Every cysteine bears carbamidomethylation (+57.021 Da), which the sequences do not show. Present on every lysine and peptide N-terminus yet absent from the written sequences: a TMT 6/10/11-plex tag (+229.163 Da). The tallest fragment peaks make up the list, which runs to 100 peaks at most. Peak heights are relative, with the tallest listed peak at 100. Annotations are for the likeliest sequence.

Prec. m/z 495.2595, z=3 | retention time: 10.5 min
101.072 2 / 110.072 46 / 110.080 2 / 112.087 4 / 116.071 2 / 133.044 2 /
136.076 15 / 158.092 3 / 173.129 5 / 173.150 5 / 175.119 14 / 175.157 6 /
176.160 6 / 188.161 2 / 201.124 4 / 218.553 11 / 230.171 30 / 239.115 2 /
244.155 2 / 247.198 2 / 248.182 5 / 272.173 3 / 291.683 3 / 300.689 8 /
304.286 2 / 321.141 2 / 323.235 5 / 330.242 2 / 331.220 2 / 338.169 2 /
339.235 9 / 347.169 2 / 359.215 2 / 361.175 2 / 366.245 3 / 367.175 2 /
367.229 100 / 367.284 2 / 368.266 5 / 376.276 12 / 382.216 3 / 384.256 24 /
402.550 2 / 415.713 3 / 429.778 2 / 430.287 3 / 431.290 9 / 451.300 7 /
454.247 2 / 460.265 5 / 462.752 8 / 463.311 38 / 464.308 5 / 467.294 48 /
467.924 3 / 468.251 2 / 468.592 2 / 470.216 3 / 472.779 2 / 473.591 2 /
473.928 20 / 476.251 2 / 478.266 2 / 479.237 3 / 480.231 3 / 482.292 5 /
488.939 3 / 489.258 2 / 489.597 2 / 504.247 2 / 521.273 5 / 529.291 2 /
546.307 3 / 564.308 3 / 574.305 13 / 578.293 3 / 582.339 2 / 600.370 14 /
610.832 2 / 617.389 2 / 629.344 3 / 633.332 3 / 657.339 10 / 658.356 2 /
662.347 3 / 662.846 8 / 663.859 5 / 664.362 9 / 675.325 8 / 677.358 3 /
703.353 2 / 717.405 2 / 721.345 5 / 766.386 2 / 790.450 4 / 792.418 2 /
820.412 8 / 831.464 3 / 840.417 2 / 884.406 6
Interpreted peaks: 110.072 [imm H], 463.311 [y(2)], 230.171 [tag ion], 473.928 [prec-CH4SO+++], 136.076 [imm Y], 600.370 [y(3)], 574.305 [b(3)], 376.276 [y(1)], 300.689 [y(3)++], 820.412 [b(5)-CH4SO], 884.406 [b(5)], 460.265 [b(2)], 721.345 [b(4)], 291.683 [y(3)-H2O++], 546.307 [a(3)], 382.216 [y(4)++], 504.247 [y(6)-NH3++], 489.258 [prec-H2O+++], 331.220 [b(1)]
Peptide call: TENM(+15.99)YHSK
Assignment confidence: confident
Formula: C58[13C]8H104N14[15N]2O20S
Theoretical neutral mass: 1482.7543 Da
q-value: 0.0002
Source protein: AP complex subunit sigma (Ap1s2, A6K2M3)
Position in protein: 144-151
Organism: Rattus norvegicus
Precursor neutral mass: 1482.757 Da
Order not fixed by the main ion series: none

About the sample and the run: Derived from Rattus norvegicus. Sample details: material: adenohypophysis; multiplexed conditions: negative control and GnRH (gonadorelin) treated. Proteins were subjected to digestion with trypsin. Instrument used: Q Exactive HF. Fragmentation used: HCD.